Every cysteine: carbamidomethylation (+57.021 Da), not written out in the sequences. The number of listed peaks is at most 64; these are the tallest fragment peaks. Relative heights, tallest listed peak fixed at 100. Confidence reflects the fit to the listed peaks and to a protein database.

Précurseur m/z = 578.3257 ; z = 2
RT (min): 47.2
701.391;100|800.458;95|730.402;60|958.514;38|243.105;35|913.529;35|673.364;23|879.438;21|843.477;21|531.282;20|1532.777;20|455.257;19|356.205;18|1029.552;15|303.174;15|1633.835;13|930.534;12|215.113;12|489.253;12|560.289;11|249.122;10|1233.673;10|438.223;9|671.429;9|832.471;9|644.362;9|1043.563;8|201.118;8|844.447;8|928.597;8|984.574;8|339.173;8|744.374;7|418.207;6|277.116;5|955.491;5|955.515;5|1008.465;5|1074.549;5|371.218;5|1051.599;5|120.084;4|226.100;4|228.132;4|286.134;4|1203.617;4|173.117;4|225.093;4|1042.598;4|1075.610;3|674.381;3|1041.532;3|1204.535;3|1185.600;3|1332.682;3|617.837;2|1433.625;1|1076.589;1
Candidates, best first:
#1 NGALVGLLDGAR 99%
Matched intensity: 47%
Observed mass: 1154.637 Da
Order not shown by the fragments: N1-G2, G10-R12
Fragment assignments: 215.113 is a3+, 225.093 is b3-H2O+, 243.105 is b3+, 303.174 is y3+, 339.173 is b4-NH3+, 418.207 is y4+, 438.223 is b5-NH3+, 455.257 is b5+, 531.282 is y5+, 644.362 is y6+, 701.391 is y7+, 800.458 is y8+, 913.529 is y9+, 984.574 is y10+

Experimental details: Digestion protease: trypsin.